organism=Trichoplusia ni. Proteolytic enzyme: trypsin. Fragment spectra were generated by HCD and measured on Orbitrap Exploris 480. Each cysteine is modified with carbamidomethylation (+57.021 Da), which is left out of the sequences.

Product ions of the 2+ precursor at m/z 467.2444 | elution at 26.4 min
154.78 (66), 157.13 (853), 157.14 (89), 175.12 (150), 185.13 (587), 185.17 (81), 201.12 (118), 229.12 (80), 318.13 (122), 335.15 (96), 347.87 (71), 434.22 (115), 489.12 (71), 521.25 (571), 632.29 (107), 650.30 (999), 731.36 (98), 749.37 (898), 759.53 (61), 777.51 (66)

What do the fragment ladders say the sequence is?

Neutral mass 932.474 Da (precursor m/z 467.2444, 2+).

In the y series, reading runs from the C-terminus and begins at water plus a proton (19.018):
y1 175.12: +156.10 = R
y2 335.15: +160.03 = C(+57.02)
y3 434.22: +99.07 = V
y4 521.25: +87.03 = S
y5 650.30: +129.05 = E
y6 749.37: +99.07 = V
Mass difference, last y ion to MH+: 184.11 = a gap consistent with A + L/I

Combined: [gap 184.11]VESVCR. These steps give only the mass of each gap.

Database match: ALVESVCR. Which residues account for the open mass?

Gap 184.11 -> AL (184.121)
The whole peptide comes to 932.475 Da, against 932.474 measured.

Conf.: 99%
Peak assignments:
  175.12 y1
  335.15 y2
  434.22 y3
  521.25 y4
  650.30 y5
  749.37 y6
  185.13 b2
  318.13 y2-NH3
  632.29 y5-H2O
  731.36 y6-H2O
  157.13 a2
  201.12 VE-CO internal
  229.12 VE internal